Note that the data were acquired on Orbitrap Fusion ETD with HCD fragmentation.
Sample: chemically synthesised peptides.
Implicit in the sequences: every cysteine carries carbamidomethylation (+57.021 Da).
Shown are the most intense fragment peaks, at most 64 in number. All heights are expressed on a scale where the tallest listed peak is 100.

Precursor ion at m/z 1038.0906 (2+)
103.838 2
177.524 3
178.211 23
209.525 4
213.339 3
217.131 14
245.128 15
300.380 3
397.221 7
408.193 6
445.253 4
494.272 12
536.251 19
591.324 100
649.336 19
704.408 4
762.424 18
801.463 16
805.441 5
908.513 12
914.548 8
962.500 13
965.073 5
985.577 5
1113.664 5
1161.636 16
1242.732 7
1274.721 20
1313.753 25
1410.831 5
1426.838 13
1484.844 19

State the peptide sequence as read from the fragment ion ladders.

Precursor: m/z 1038.0906; charge: 2+; neutral mass: 2074.167 Da.

The y ladder begins at 19.018 (water plus a proton) and is read from the C-terminus:
y? 397.221: +378.203 = a gap, left open
y? 494.272: +97.051 = P
y? 591.324: +97.052 = P
y? 704.408: +113.084 = L/I
y? 801.463: +97.055 = P
y? 914.548: +113.085 = L/I
y? 985.577: +71.029 = A
y? 1113.664: +128.087 = K
y? 1313.753: +200.089 = possibly A + E
y? 1426.838: +113.085 = L/I
Last y ion to MH+: 648.34 = a gap, left open

The b series goes from the N-terminus, and its starting value is a proton (1.007):
b2 245.128: +244.121 = possibly F + P, or L/I + M
b3 408.193: +163.065 = Y
b4 536.251: +128.058 = Q
b5 649.336: +113.085 = L/I
b6 762.424: +113.088 = L/I
b8 962.500: +200.076 = possibly A + E
b10 1161.636: +199.136 = possibly A + K
b11 1274.721: +113.085 = L/I
b13 1484.844: +210.123 = possibly L/I + P

Together the steps give (244.121 Da)YQLL(200.076 Da)KALPLPP(378.203 Da), with each open stretch written as its mass. Each L may be isoleucine.

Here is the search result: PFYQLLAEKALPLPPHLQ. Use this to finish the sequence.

244.121: PF, 244.121 by calculation
200.076: AE, 200.080 by calculation
378.203: HLQ, 378.202 by calculation
The peptide's calculated mass is 2074.162 Da.

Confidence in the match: 99%
Ion assignments: a2+ at 217.131, b2+ at 245.128, y3+ at 397.221, b3+ at 408.193, y4+ at 494.272, b4+ at 536.251, y5+ at 591.324, b5+ at 649.336, y6+ at 704.408, b6+ at 762.424, y7+ at 801.463, b16++ at 908.513, y8+ at 914.548, b8+ at 962.500, b17++ at 965.073, y9+ at 985.577, y10+ at 1113.664, b10+ at 1161.636, y11+ at 1242.732, b11+ at 1274.721, y12+ at 1313.753, y13+ at 1426.838, b13+ at 1484.844